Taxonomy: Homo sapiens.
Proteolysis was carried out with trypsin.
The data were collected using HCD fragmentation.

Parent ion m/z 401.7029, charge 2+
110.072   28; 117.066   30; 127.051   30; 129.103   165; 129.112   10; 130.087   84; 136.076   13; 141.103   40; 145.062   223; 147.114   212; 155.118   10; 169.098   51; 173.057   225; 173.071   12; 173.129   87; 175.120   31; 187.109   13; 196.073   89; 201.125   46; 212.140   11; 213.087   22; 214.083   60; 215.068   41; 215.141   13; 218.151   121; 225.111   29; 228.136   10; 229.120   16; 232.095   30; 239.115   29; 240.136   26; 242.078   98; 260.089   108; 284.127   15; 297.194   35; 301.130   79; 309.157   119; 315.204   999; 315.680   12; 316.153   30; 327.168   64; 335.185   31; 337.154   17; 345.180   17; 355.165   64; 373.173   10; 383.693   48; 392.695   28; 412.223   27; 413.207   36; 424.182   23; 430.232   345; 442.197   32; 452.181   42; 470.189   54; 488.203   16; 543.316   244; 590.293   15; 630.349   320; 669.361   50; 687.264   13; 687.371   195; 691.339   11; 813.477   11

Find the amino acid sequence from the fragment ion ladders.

Precursor m/z 401.7029 at 2+ works out to 801.391 Da neutral mass.

Start at 19.018 (water plus a proton) and follow the y series from the C-terminus:
y1 147.114: +128.096 = K
y2 218.151: +71.037 = A
y3 315.204: +97.053 = P
y4 430.232: +115.028 = D
y5 543.316: +113.084 = L/I
y6 630.349: +87.033 = S
y7 687.371: +57.022 = G
The last y ion falls 115.03 short of MH+, which corresponds to maybe D

Take a proton (1.007) as the start and read the b series from the N-terminus:
b2 173.057: +172.050 = possibly D + G
b3 260.089: +87.032 = S
b4 373.173: +113.084 = L/I
b5 488.203: +115.030 = D
Last b ion to whole peptide (MH+, less water): 296.18 = residues not identified by this step

The steps fix [115.03 Da]GSLDPAK, where a mass stands for residues that they leave open. L = Leu or Ile.

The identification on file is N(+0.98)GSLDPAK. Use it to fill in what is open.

- N(+0.98): calculated 115.027, observed 115.03
Its calculated mass is 801.387 Da, and the precursor gives 801.391.

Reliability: 0.99
Interpreted peaks: [(129.103, "y1-H2O"), (130.087, "y1-NH3"), (141.103, "int(PA-CO)"), (145.062, "a2"), (147.114, "y1"), (169.098, "int(PA)"), (173.057, "b2"), (201.125, "y2-NH3"), (213.087, "int(DP)"), (218.151, "y2"), (229.120, "int(LD)"), (232.095, "a3"), (242.078, "b3-H2O"), (260.089, "b3"), (284.127, "int(DPA)"), (297.194, "y3-H2O"), (315.204, "y3"), (315.680, "y6²⁺"), (316.153, "int(SLD)"), (335.185, "y7-H2O²⁺"), (345.180, "a4"), (355.165, "b4-H2O"), (373.173, "b4"), (392.695, "parent-H2O²⁺"), (412.223, "y4-H2O"), (413.207, "y4-NH3"), (430.232, "y4"), (470.189, "b5-H2O"), (488.203, "b5"), (543.316, "y5"), (630.349, "y6"), (669.361, "y7-H2O"), (687.371, "y7")]